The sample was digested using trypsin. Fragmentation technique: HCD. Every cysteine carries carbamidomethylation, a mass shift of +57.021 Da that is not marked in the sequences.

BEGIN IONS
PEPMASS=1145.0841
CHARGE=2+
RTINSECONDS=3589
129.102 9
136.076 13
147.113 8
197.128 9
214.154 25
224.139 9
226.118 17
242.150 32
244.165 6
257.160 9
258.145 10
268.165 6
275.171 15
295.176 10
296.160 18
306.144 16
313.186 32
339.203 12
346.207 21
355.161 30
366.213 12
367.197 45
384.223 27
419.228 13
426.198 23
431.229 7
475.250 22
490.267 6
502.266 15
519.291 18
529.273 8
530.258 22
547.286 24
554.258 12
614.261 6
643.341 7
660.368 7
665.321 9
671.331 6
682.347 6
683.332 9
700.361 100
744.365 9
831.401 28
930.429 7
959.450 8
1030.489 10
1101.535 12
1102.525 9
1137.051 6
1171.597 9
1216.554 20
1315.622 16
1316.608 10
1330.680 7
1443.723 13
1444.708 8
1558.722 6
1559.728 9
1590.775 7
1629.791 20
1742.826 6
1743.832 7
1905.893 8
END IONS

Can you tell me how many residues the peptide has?
The peptide is 21 residues long.

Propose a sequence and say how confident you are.
QLAAYIADKVDAAQMPQEAQK
Certainty: 0.99
Next best: none

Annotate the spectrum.
147.113 → y1
275.171 → y2
346.207 → y3
475.250 → y4
700.361 → y6
831.401 → y7
959.450 → y8
1030.489 → y9
1101.535 → y10
1216.554 → y11
1315.622 → y12
1443.723 → y13
1629.791 → y15
242.150 → b2
313.186 → b3
384.223 → b4
547.286 → b5
660.368 → b6
129.102 → y1-H2O
257.160 → y2-H2O
258.145 → y2-NH3
682.347 → y6-H2O
683.332 → y6-NH3
224.139 → b2-H2O
295.176 → b3-H2O
296.160 → b3-NH3
366.213 → b4-H2O
367.197 → b4-NH3
529.273 → b5-H2O
530.258 → b5-NH3
643.341 → b6-NH3
1171.597 → b11-NH3
214.154 → a2
519.291 → a5
226.118 → int PQ
306.144 → int AAY
355.161 → int PQE
419.228 → int LAAY
426.198 → int PQEA
554.258 → int PQEAQ
136.076 → imm(Y)

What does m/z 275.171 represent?
The ion at m/z 275.171 is y2, corresponding to the last 2 residues (QK), charge 1+.

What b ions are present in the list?
b2, b3, b4, b5 and b6.

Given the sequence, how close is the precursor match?
Error in ppm: +2.9 (calculated m/z 1145.0808).

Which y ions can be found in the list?
y1, y2, y3, y4, y6, y7, y8, y9, y10, y11, y12, y13 and y15.